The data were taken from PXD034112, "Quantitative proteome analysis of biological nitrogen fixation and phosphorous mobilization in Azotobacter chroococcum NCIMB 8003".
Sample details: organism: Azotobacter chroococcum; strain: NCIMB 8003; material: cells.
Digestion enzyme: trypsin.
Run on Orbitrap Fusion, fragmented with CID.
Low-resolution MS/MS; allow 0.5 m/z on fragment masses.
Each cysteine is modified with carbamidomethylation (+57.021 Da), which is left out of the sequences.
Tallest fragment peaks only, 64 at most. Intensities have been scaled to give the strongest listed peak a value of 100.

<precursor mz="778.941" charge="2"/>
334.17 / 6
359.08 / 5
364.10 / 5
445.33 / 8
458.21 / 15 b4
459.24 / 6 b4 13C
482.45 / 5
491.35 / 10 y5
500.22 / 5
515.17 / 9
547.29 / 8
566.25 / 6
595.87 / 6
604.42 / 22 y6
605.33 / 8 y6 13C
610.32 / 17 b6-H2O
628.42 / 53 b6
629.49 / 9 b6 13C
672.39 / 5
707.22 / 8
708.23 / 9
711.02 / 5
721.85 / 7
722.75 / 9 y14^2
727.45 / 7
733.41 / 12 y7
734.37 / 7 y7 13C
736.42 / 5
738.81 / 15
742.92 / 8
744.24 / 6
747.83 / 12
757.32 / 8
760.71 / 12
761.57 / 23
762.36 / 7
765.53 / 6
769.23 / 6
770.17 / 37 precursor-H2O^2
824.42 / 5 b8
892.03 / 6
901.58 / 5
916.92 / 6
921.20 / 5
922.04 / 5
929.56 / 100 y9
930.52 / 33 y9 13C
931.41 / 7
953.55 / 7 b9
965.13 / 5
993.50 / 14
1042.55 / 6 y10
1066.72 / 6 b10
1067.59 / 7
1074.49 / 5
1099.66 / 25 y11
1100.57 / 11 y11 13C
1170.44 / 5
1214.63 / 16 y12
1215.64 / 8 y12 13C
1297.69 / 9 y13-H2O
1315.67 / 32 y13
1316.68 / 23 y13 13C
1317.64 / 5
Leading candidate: LKTDGLPVEIGGTEK
Conf.: very high, 99%
Modified residues: none; Molecular formula: C68H117N17O24; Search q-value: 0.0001; Stretches of unproven order: P7-V8, G11-K15